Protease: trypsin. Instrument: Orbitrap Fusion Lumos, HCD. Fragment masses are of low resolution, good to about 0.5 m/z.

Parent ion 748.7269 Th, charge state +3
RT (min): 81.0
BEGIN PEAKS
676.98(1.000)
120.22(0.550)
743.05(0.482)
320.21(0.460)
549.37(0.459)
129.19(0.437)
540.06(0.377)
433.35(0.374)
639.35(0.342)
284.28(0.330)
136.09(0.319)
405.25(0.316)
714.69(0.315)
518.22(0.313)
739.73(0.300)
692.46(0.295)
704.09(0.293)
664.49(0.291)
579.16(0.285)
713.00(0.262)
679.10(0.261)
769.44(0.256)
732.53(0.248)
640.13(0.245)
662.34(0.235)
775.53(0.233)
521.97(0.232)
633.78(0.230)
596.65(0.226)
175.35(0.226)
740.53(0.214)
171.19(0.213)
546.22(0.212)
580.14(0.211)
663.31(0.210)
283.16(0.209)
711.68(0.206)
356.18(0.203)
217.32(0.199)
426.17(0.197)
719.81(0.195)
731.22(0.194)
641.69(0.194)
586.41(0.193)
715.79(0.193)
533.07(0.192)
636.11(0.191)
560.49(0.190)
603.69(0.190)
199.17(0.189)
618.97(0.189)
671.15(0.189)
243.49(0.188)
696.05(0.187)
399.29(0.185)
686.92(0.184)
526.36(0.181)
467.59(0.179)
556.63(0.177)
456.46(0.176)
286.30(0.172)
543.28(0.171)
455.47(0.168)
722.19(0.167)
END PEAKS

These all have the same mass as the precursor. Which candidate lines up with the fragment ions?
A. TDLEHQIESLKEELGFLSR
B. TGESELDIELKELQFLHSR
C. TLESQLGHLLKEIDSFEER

Answer: A
Matched b and y ions stand at 9 for A, 5 for B and 5 for C.

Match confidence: good, 95%
Interpreted peaks: imm(F) 120.22 | b9-H2O^2 or b13^3 518.22 | y9^2 540.06 | y17^3 676.98 | y6 692.46 | p-H2O^3 743.05